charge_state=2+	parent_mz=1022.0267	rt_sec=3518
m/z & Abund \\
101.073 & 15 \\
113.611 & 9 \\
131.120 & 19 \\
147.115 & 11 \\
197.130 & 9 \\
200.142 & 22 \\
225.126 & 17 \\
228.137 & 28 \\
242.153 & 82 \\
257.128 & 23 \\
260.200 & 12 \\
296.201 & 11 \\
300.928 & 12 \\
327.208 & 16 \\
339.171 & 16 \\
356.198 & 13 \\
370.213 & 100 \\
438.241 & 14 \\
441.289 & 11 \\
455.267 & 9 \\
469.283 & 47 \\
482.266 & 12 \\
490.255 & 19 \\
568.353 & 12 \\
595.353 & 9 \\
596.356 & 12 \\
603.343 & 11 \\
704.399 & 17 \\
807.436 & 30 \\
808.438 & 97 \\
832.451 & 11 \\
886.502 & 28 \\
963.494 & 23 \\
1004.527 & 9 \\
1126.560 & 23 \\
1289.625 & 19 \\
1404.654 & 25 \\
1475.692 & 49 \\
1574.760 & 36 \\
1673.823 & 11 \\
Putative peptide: IQQVVADYYMQTIDDLK - 99%
Molecular formula: C91H143N21O30S
Mass error: +17.5 ppm
Share of listed intensity explained: 68%
Cleavages seen: 13 of 16
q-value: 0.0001
Measured neutral mass: 2042.039 Da
Matched peaks: 101.073 (imm Q) | 147.115 (y1) | 200.142 (int. QV-CO) | 225.126 (b2-NH3) | 228.137 (int. QV) | 242.153 (b2) | 257.128 (int. QQ) | 260.200 (y2) | 327.208 (int. QVV) | 356.198 (int. QQV) | 370.213 (b3) | 441.289 (a4) | 455.267 (int. QQVV) | 469.283 (b4) | 490.255 (y4) | 568.353 (b5) | 603.343 (y5) | 832.451 (y7) | 963.494 (y8) | 1126.560 (y9) | 1289.625 (y10) | 1404.654 (y11) | 1475.692 (y12) | 1574.760 (y13) | 1673.823 (y14)

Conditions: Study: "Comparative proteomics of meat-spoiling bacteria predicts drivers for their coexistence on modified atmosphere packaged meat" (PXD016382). Sample details: material: bacterial cells; medium: meat simulation medium; time: exponential growth phase. The digesting enzyme was trypsin. Fragmentation by HCD; spectra measured on Q Exactive HF-X.